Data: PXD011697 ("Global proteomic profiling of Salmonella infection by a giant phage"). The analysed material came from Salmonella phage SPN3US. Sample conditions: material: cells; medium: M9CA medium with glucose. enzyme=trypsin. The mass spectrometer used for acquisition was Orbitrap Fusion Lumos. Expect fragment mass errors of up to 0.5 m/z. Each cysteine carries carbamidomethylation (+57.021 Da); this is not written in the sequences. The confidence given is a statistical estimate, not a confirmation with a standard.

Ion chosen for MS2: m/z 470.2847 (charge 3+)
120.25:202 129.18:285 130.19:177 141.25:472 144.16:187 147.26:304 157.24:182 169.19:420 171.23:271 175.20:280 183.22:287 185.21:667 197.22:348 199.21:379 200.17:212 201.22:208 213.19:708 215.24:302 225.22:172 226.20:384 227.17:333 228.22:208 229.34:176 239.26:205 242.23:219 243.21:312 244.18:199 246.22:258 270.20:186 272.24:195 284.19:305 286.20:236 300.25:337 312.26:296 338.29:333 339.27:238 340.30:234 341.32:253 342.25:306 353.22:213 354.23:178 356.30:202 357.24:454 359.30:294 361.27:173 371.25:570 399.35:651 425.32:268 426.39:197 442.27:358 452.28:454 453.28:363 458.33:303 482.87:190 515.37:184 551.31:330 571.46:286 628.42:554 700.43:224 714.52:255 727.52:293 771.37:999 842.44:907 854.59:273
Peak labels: y1-H2O = 129.18, y1 = 147.26, a2 = 215.24, b2-H2O = 225.22, b2 = 243.21, y2 = 246.22, y3-H2O = 341.32, b3 = 356.30, y3 = 359.30, y7²⁺ = 399.35, y4 = 458.33, y5 = 571.46, y6 = 700.43, y8 = 854.59
Proposed peptide: ELIAQGPEIVLVK (confident, 99%)
Modified residues: none
Formula: C65H113N15O19
Backbone bonds with an ion: 10 of 12
Precursor neutral mass: 1407.832 Da